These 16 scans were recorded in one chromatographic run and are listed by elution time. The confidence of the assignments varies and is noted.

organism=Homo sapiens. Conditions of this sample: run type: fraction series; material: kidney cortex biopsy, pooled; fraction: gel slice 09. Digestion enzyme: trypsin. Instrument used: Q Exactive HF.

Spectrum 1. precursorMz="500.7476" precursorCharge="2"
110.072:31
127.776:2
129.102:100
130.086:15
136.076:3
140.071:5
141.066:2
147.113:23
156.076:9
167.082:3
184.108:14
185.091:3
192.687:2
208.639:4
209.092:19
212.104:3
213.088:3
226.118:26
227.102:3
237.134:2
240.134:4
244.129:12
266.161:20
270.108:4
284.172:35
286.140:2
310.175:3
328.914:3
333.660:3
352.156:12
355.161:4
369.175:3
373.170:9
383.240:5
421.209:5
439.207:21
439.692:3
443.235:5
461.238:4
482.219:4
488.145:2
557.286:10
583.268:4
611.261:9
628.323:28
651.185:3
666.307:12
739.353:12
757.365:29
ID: DKEAC[+71.0371]VHK
Reliability: fairly confident
Also possible: none
Fragment matches: 110.072 is immonium H, 129.102 is y1-H2O, 130.086 is y1-NH3, 147.113 is y1, 226.118 is b2-H2O, 227.102 is b2-NH3, 237.134 is internal VH, 244.129 is b2, 266.161 is y2-H2O, 284.172 is y2, 355.161 is b3-H2O, 373.170 is b3, 383.240 is y3, 443.235 is y7^2+, 482.219 is internal AC[+71.0371]VH, 557.286 is y4, 628.323 is y5, 739.353 is y6-H2O, 757.365 is y6

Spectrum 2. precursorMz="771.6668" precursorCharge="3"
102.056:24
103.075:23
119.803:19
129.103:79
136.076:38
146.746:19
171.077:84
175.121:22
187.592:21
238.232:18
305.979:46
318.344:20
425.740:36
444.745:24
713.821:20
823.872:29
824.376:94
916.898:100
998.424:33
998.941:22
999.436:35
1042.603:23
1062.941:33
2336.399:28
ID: unassigned

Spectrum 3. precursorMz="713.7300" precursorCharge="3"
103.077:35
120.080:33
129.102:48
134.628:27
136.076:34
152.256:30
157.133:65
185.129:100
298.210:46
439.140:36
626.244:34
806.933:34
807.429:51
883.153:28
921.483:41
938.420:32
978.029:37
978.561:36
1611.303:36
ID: ALIVEPSRELAEQTLN[+0.9840]NIK
Reliability: doubtful
Also possible: ALIVEPSRELAEQTLNN[+0.9840]IK (doubtful); ALIVEPSRELAEQ[+0.9840]TLNNIK (doubtful)
These differ only in where the modification sits.
Fragment matches (first sequence): 129.102 is y1-H2O, 157.133 is a2, 185.129 is b2, 298.210 is b3, 807.429 is y14^2+, 921.483 is y16^2+, 978.029 is y17^2+

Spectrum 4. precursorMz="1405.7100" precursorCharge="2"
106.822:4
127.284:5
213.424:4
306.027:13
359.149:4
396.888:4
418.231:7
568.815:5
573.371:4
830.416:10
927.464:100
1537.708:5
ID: EAEALLQSM[+15.9949]GLTPESPIVPPPMSPSSK at M+1
Reliability: tentative
Also possible: none
Fragment matches: 418.231 is y4, 830.416 is y8, 927.464 is y9

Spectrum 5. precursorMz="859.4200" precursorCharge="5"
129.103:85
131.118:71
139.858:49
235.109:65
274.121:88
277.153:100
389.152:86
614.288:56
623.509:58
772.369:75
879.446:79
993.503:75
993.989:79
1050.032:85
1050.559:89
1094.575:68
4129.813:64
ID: IC[+57.0215]DFENASKPQSIQESTGSIIEVLSKIDSEGGVSANHTSR at M+2
Reliability: doubtful
Also possible: IC[+57.0215]DFEN[+0.9840]ASKPQSIQESTGSIIEVLSKIDSEGGVSANHTSR at M+1 (doubtful); IC[+57.0215]DFENASKPQSIQ[+0.9840]ESTGSIIEVLSKIDSEGGVSANHTSR at M+1 (doubtful); IC[+57.0215]DFENASKPQ[+0.9840]SIQESTGSIIEVLSKIDSEGGVSANHTSR at M+1 (doubtful)
The extra dalton could be deamidation or an isotope peak.
Fragment matches (first sequence): 274.121 is b2, 389.152 is b3, 772.369 is y7, 879.446 is y17^2+, 993.503 is y19^2+, 1050.032 is y20^2+

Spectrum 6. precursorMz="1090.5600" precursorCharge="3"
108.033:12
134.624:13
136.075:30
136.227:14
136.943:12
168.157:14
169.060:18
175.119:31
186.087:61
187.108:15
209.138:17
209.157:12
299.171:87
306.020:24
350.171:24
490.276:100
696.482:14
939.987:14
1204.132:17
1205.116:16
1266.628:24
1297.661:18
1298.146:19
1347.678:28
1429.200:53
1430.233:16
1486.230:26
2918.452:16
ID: GQIIYTWQGANATRDELTTSAFLTVQLDR at M+1
Reliability: tentative
Also possible: none
Fragment matches: 136.075 is immonium Y, 169.060 is b2-NH3, 175.119 is y1, 186.087 is b2, 299.171 is b3, 1347.678 is y24^2+, 1429.200 is y25^2+

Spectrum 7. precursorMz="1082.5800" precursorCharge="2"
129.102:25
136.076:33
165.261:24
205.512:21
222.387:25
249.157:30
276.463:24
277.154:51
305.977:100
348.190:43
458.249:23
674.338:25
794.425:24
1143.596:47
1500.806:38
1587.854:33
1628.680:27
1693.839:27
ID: YLAVESPFLKEVLSEPWR at M+1
Reliability: fairly confident
Also possible: none
Fragment matches: 136.076 is immonium Y, 249.157 is a2, 277.154 is b2, 348.190 is b3, 458.249 is y3, 674.338 is y5, 794.425 is y13^2+, 1143.596 is y9, 1500.806 is y12, 1587.854 is y13

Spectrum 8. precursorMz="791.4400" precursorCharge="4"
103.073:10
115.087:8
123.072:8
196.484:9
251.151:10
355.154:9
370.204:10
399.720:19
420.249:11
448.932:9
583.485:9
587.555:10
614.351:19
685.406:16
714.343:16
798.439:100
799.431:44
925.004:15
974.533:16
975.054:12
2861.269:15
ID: HLHAILGPMLLNRPLDGVTNSLPSPEQLK at M+2
Reliability: leaning
Also possible: HLHAILGPMLLN[+0.9840]RPLDGVTNSLPSPEQLK at M+1 (doubtful); HLHAILGPMLLNRPLDGVTN[+0.9840]SLPSPEQLK at M+1 (doubtful)
The extra dalton could be deamidation or an isotope peak.
Fragment matches (first sequence): 251.151 is b2, 370.204 is b3-H2O, 399.720 is y7^2+, 420.249 is b8^2+, 614.351 is y5, 685.406 is b6, 798.439 is y7, 799.431 is y15^2+, 925.004 is b17^2+, 974.533 is b18^2+

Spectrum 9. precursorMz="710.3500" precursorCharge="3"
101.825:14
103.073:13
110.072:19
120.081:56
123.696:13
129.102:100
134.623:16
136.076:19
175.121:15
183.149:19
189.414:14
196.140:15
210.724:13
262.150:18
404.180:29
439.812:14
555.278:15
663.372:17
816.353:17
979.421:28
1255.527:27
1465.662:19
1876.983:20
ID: LKHFHPLFEYFDYESR at M+1
Reliability: fairly confident
Also possible: none
Fragment matches: 110.072 is immonium H, 120.081 is immonium F, 136.076 is immonium Y, 175.121 is y1, 262.150 is y2, 663.372 is b5, 816.353 is y6, 979.421 is y7, 1255.527 is y9, 1465.662 is y11

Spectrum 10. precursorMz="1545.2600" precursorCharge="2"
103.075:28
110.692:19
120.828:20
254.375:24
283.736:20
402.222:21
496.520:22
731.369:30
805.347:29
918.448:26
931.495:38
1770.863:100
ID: MGVEAVM[+15.9949]ALLEGTPDTPAC[+57.0215]VVSLSGNQAVR at M+1
Reliability: doubtful
Also possible: M[+15.9949]GVEAVMALLEGTPDTPAC[+57.0215]VVSLSGNQAVR at M+1 (doubtful)
These differ only in where the modification sits.
Fragment matches (first sequence): 731.369 is y7, 805.347 is b8, 918.448 is b9, 931.495 is y9, 1770.863 is y17

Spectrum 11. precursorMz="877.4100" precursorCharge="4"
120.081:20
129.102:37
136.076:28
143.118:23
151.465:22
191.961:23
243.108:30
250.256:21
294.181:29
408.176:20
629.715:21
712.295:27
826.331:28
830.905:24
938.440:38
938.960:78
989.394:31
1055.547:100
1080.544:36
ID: TDPEKGEIEDYRLLTDILGIEDYNGDMDFK at M+2
Reliability: tentative
Also possible: none
Fragment matches: 120.081 is immonium F, 129.102 is y1-H2O, 136.076 is immonium Y, 294.181 is y2, 712.295 is y6, 826.331 is y7, 938.440 is b16^2+, 989.394 is y8

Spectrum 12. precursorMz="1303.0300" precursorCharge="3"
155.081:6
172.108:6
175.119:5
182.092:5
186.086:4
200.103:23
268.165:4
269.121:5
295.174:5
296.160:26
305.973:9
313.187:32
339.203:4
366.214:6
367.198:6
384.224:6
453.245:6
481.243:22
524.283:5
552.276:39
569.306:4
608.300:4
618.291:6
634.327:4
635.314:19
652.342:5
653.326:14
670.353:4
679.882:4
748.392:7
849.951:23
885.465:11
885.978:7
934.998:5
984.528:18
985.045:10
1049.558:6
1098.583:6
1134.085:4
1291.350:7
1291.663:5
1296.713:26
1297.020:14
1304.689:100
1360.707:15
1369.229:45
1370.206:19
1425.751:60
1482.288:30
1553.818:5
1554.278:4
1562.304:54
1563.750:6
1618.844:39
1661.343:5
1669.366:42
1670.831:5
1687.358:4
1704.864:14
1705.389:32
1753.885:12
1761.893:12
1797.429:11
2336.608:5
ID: QALANATLC[+57.0215]ILEPIMAVEVVAPNEFQGQVIAGINRR at M+1
Reliability: fairly confident
Also possible: none
Fragment matches: 172.108 is a2, 175.119 is y1, 182.092 is b2-H2O, 186.086 is internal AN, 200.103 is b2, 268.165 is internal VAP, 295.174 is b3-H2O, 296.160 is b3-NH3, 313.187 is b3, 366.214 is b4-H2O, 367.198 is b4-NH3, 384.224 is b4, 481.243 is b5-NH3, 552.276 is b6-NH3, 569.306 is b6, 652.342 is b7-H2O, 653.326 is b7-NH3, 670.353 is b7, 679.882 is y12^2+, 849.951 is y15^2+, 885.465 is y16^2+, 934.998 is y17^2+, 984.528 is y18^2+, 1098.583 is y20^2+, 1134.085 is y21^2+, 1296.713 is prec-H2O^3+, 1297.020 is prec-NH3^3+, 1304.689 is y24^2+, 1360.707 is y25-NH3^2+, 1369.229 is y25^2+, 1425.751 is y26^2+, 1482.288 is y27^2+, 1553.818 is y28-NH3^2+, 1562.304 is y28^2+, 1618.844 is y29^2+, 1669.366 is y30^2+, 1704.864 is y31^2+, 1761.893 is y32^2+, 1797.429 is y33^2+

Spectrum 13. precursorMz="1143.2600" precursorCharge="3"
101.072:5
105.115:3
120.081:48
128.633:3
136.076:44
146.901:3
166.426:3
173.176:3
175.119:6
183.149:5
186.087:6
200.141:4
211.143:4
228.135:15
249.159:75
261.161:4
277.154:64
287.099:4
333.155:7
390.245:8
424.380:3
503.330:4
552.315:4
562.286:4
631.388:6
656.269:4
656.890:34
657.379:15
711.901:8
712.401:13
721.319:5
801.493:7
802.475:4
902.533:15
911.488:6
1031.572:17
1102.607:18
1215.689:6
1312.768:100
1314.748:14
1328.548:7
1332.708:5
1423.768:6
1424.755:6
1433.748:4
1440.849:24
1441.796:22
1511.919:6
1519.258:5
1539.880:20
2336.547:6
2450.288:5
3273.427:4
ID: YLLGN[+0.9840]NSSEDSFLFANIVQPLAETGLQLSKR at M+2
Reliability: leaning
Also possible: YLLGNNSSEDSFLFANIVQ[+0.9840]PLAETGLQLSKR at M+2 (doubtful)
Fragment matches (first sequence): 101.072 is immonium Q, 120.081 is immonium F, 136.076 is immonium Y, 175.119 is y1, 183.149 is internal PL-CO, 186.087 is internal AN, 200.141 is internal NI-CO, 211.143 is internal PL, 228.135 is internal NI, 249.159 is a2, 261.161 is internal FL, 277.154 is b2, 287.099 is internal GN[+0.9840]N, 333.155 is internal FAN, 390.245 is b3, 503.330 is y4, 562.286 is b5, 631.388 is y5, 656.890 is y12^2+, 711.901 is y13-H2O^2+, 712.401 is y13-NH3^2+, 801.493 is y7, 902.533 is y8, 1031.572 is y9, 1102.607 is y10, 1215.689 is y11, 1312.768 is y12, 1328.548 is b12, 1423.768 is y13-NH3, 1539.880 is y14

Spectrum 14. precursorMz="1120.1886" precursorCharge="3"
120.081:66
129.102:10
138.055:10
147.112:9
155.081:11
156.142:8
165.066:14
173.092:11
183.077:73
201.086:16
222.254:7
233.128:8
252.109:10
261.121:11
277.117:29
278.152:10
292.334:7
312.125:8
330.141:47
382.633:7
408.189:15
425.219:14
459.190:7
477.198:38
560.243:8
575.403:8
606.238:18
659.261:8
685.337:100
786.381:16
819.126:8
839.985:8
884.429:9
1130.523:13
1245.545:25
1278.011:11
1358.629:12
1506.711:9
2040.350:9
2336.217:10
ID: [+42.0106]-ASFEEASNQLINHIEQFLDTNETPYFMK
Reliability: tentative
Also possible: none
Fragment matches: 120.081 is immonium F, 129.102 is y1-H2O, 147.112 is y1, 173.092 is a2, 183.077 is b2-H2O, 201.086 is b2, 233.128 is internal PY-CO, 252.109 is internal NH, 261.121 is internal PY, 277.117 is internal FE, 278.152 is y2, 330.141 is b3-H2O, 408.189 is y3-NH3, 425.219 is y3, 459.190 is b4-H2O, 477.198 is b4, 606.238 is b5, 659.261 is b6-H2O, 685.337 is y5, 786.381 is y6, 1130.523 is y9, 1245.545 is y10, 1358.629 is y11

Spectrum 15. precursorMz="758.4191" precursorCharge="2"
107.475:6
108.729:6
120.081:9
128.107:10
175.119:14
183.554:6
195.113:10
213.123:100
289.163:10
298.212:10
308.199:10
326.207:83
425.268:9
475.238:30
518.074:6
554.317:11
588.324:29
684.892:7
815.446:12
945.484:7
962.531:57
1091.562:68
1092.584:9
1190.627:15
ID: [+42.0106]-LGLVEFNILWNR
Reliability: fairly confident
Also possible: none
Fragment matches: 120.081 is immonium F, 128.107 is a1, 175.119 is y1, 195.113 is b2-H2O, 213.123 is b2, 289.163 is y2, 298.212 is a3, 308.199 is b3-H2O, 326.207 is b3, 425.268 is b4, 475.238 is y3, 554.317 is b5, 588.324 is y4, 945.484 is y7-NH3, 962.531 is y7, 1091.562 is y8, 1190.627 is y9

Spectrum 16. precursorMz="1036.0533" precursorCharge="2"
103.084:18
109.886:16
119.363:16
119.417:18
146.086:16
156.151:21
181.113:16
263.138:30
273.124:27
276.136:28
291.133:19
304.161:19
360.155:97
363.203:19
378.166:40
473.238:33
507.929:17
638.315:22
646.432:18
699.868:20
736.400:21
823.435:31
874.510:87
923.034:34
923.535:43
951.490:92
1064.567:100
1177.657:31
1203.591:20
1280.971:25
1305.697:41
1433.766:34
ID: [+42.0106]-TFSLFQQLIQSSFVVER
Reliability: fairly confident
Also possible: none
Fragment matches: 263.138 is a2, 273.124 is b2-H2O, 276.136 is internal FQ, 291.133 is b2, 304.161 is y2, 360.155 is b3-H2O, 378.166 is b3, 473.238 is b4-H2O, 638.315 is b5, 736.400 is y6, 823.435 is y7, 951.490 is y8, 1064.567 is y9, 1177.657 is y10, 1433.766 is y12